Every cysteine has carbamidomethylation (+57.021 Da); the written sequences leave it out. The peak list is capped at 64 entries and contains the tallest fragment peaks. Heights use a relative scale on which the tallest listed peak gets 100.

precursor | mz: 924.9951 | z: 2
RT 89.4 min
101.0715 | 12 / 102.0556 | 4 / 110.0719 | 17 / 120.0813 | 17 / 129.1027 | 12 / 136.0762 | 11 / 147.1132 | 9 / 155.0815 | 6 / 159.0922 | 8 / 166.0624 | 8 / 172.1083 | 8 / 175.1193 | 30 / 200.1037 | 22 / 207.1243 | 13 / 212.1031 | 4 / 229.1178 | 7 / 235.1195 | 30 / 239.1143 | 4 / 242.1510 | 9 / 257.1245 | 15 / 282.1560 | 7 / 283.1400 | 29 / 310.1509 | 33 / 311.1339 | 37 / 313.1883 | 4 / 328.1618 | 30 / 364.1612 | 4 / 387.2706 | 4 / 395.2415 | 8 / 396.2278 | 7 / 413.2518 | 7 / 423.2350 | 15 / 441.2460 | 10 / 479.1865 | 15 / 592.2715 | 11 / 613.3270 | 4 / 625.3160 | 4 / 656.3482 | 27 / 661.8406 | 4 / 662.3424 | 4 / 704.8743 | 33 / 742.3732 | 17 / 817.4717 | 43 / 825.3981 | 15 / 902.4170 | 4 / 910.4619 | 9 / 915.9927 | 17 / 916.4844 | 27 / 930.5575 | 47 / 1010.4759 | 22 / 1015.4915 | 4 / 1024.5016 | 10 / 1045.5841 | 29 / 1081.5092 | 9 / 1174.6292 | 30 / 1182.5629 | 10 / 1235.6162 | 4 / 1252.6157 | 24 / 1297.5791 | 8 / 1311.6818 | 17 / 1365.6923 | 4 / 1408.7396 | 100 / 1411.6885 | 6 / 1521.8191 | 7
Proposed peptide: QAGALPHEDLPFWLVR - confident, 99%
Modifications: none; Formula: C87H129N23O22; Calculated mass: 1847.9683 Da; Cleavages seen: 11 of 15; Taxon: Homo sapiens; Measured neutral mass: 1847.976 Da; Order taken from the database: Q1-A2, P11-W13, L14-V15
Marked peaks:
101.0715: a1
102.0556: imm E
110.0719: imm H
120.0813: imm F
159.0922: imm W
172.1083: a2
175.1193: y1
200.1037: b2
207.1243: int(PH-CO)
229.1178: int(DL)
235.1195: int(PH)
239.1143: b3-H2O
242.1510: int(GAL)
257.1245: b3
310.1509: b4-H2O
311.1339: b4-NH3
313.1883: int(AGAL)
328.1618: b4
364.1612: int(PHE)
387.2706: y3
413.2518: a5
423.2350: b5-H2O
441.2460: b5
479.1865: int(PHED)
592.2715: int(PHEDL)
656.3482: y10++
704.8743: y11++
817.4717: y6
915.9927: precursor-H2O++
916.4844: precursor-NH3++
930.5575: y7
1015.4915: b10-NH3
1045.5841: y8
1174.6292: y9
1311.6818: y10
1408.7396: y11
1521.8191: y12

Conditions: The sample derives from Homo sapiens. Proteins were proteolysed with trypsin. These are HCD spectra.